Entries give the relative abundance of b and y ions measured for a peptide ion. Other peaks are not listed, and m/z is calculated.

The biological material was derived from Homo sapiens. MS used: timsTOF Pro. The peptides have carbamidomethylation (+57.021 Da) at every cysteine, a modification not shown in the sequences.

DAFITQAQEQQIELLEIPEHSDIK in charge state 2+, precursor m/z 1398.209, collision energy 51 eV
    (375.224, 903) "y3"
    (447.224, 999) "b4"
    (462.256, 891) "y4"
    (599.315, 313) "y5"
    (825.410, 927) "y7"
    (875.426, 325) "b8"
    (1004.468, 397) "b9"

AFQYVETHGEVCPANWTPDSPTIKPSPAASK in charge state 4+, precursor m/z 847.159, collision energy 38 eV
    (219.113, 564) "b2"
    (347.171, 343) "b3"
    (393.229, 276) "y8++"
    (473.272, 607) "y5"
    (500.295, 405) "y10++"
    (510.235, 276) "b4"
    (548.822, 509) "y11++"
    (560.304, 178) "y6"
    (581.762, 619) "b10++"
    (592.338, 999) "y12++"
    (609.303, 355) "b5"
    (631.296, 723) "b11++"
    (649.851, 288) "y13++"
    (657.357, 600) "y7"
    (698.378, 558) "y14++"
    (738.346, 331) "b6"
    (748.901, 472) "y15++"
    (759.838, 460) "b13++"
    (785.452, 288) "y8"
    (795.356, 227) "b14++"
    (839.393, 129) "b7"
    (841.941, 429) "y16++"
    (898.536, 368) "y9"
    (898.963, 325) "y17++"
    (934.481, 405) "y18++"
    (945.417, 190) "b16++"
    (976.452, 74) "b8"
    (983.007, 882) "y19++"
    (999.583, 411) "y10"
    (1033.474, 202) "b9"
    (1096.636, 245) "y11"
    (1162.516, 215) "b10"
    (1183.668, 61) "y12"
    (1261.585, 300) "b11"
    (1274.118, 337) "y24++"
    (1395.748, 343) "y14"
    (1421.615, 135) "b12"
    (1496.796, 227) "y15"
    (1589.705, 67) "b14"

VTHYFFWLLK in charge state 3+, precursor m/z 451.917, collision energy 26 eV
    (260.197, 614) "y2"
    (338.182, 520) "b3"
    (373.281, 448) "y3"
    (491.235, 239) "b7++"
    (501.246, 239) "b4"
    (577.313, 999) "y8++"
    (627.837, 572) "y9++"
    (648.314, 812) "b5"
    (795.382, 468) "b6"
    (853.497, 333) "y6"

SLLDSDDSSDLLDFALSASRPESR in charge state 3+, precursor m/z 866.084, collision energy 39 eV
    (262.151, 277) "y2"
    (314.207, 379) "b3"
    (429.234, 466) "b4"
    (445.228, 307) "y8++"
    (488.246, 241) "y4"
    (516.266, 359) "b5"
    (537.289, 353) "y10++"
    (610.823, 645) "y11++"
    (631.293, 56) "b6"
    (668.336, 456) "y12++"
    (724.878, 328) "y13++"
    (746.320, 51) "b7"
    (838.934, 312) "y15++"
    (882.450, 497) "y16++"
    (925.966, 430) "y17++"
    (983.479, 241) "y18++"
    (1002.533, 451) "y9"
    (1040.993, 154) "y19++"
    (1084.509, 999) "y20++"
    (1142.022, 415) "y21++"
    (1198.564, 323) "y22++"
    (1335.665, 282) "y12"

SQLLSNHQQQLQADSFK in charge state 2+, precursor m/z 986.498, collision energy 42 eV
    (329.182, 777) "b3"
    (381.213, 500) "y3"
    (442.266, 694) "b4"
    (496.240, 569) "y4"
    (529.298, 375) "b5"
    (567.277, 500) "y5"
    (695.336, 583) "y6"
    (780.400, 708) "b7"
    (808.420, 139) "y7"
    (908.458, 527) "b8"
    (936.479, 569) "y8"
    (1192.596, 833) "y10"
    (1277.660, 666) "b11"
    (1329.655, 139) "y11"
    (1443.698, 999) "y12"
    (1530.729, 444) "y13"
    (1678.814, 139) "b15"

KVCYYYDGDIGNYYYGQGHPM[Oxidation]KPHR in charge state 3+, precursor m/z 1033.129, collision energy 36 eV
    (409.231, 999) "y3"
    (580.791, 813) "y10++"
    (714.328, 386) "b5"
    (781.414, 626) "y6"
    (877.391, 706) "b6"
    (975.494, 533) "y8"
    (992.418, 946) "b7"
    (1053.484, 959) "y18++"
    (1158.986, 599) "b19++"
    (1192.529, 666) "y20++"
    (1323.637, 813) "y11"
    (1345.078, 773) "b22++"
    (1435.608, 533) "y23++"

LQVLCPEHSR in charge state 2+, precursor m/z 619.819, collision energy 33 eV
    (242.150, 734) "b2"
    (341.218, 999) "b3"
    (399.210, 377) "y3"
    (454.302, 581) "b4"
    (528.253, 571) "y4"
    (625.305, 938) "y5"
    (785.336, 560) "y6"
    (840.428, 102) "b7"
    (898.420, 785) "y7"
    (997.488, 989) "y8"
    (1125.547, 122) "y9"

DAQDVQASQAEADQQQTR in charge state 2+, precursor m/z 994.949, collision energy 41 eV
    (276.167, 325) "y2"
    (315.130, 153) "b3"
    (404.225, 146) "y3"
    (430.157, 999) "b4"
    (529.225, 727) "b5"
    (532.284, 211) "y4"
    (657.284, 339) "b6"
    (660.342, 297) "y5"
    (728.321, 446) "b7"
    (775.369, 409) "y6"
    (815.353, 409) "b8"
    (846.406, 455) "y7"
    (943.412, 121) "b9"
    (975.449, 274) "y8"
    (1014.449, 262) "b10"
    (1046.486, 288) "y9"
    (1143.491, 56) "b11"
    (1174.545, 142) "y10"
    (1214.528, 102) "b12"
    (1261.577, 130) "y11"
    (1329.555, 88) "b13"
    (1332.614, 139) "y12"
    (1457.614, 49) "b14"
    (1460.672, 23) "y13"
    (1559.741, 112) "y14"
    (1585.672, 86) "b15"

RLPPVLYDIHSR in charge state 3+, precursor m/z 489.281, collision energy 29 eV
    (270.192, 999) "b2"
    (399.210, 593) "y3"
    (512.294, 406) "y4"
    (563.366, 762) "b5"
    (627.321, 914) "y5"
    (676.450, 406) "b6"
    (790.384, 576) "y6"
    (903.468, 406) "y7"

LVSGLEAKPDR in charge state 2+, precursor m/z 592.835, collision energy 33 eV
    (357.213, 651) "b4"
    (387.199, 893) "y3"
    (515.294, 855) "y4"
    (586.331, 931) "y5"
    (599.340, 484) "b6"
    (715.373, 999) "y6"
    (828.457, 484) "y7"
    (885.479, 628) "y8"
    (972.511, 492) "y9"
    (1071.579, 704) "y10"

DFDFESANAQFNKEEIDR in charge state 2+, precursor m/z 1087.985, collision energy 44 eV
    (290.146, 947) "y2"
    (378.130, 833) "b3"
    (403.230, 999) "y3"
    (525.198, 677) "b4"
    (532.273, 572) "y4"
    (654.241, 645) "b5"
    (661.315, 656) "y5"
    (741.273, 281) "b6"
    (789.410, 448) "y6"
    (812.310, 104) "b7"
    (903.453, 531) "y7"
    (997.390, 385) "b9"
    (1050.521, 239) "y8"
    (1125.448, 281) "b10"
    (1363.660, 239) "y11"
    (1521.729, 364) "y13"

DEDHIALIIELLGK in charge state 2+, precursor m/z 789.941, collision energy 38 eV
    (204.134, 552) "y2"
    (317.218, 139) "y3"
    (430.302, 174) "y4"
    (497.163, 923) "b4"
    (559.345, 320) "y5"
    (610.247, 999) "b5"
    (672.429, 163) "y6"
    (681.284, 302) "b6"
    (785.513, 453) "y7"
    (794.368, 407) "b7"
    (898.597, 540) "y8"
    (907.452, 296) "b8"
    (969.634, 203) "y9"
    (1020.536, 122) "b9"
    (1082.718, 64) "y10"
    (1149.579, 203) "b10"
    (1262.663, 58) "b11"
    (1375.747, 58) "b12"
    (1432.768, 64) "b13"

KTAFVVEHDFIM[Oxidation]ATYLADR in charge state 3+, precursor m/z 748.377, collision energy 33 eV
    (361.183, 295) "y3"
    (448.255, 213) "b4"
    (456.751, 426) "b8++"
    (474.267, 925) "y4"
    (478.729, 557) "y8++"
    (514.264, 598) "b9++"
    (535.271, 450) "y9++"
    (547.324, 909) "b5"
    (587.798, 508) "b10++"
    (608.805, 573) "y10++"
    (637.330, 188) "y5"
    (644.340, 999) "b11++"
    (646.392, 778) "b6"
    (666.319, 745) "y11++"
    (717.858, 434) "b12++"
    (734.848, 385) "y12++"
    (738.378, 573) "y6"
    (753.377, 941) "b13++"
    (775.435, 401) "b7"
    (799.369, 581) "y13++"
    (809.415, 197) "y7"
    (848.904, 328) "y14++"
    (885.432, 246) "b15++"
    (912.494, 82) "b8"
    (956.451, 639) "y8"
    (971.972, 295) "y16++"
    (977.493, 279) "b17++"
    (1007.491, 540) "y17++"
    (1027.521, 655) "b9"
    (1058.014, 401) "y18++"
    (1069.535, 336) "y9"
    (1174.589, 188) "b10"
    (1216.603, 369) "y10"
    (1331.630, 426) "y11"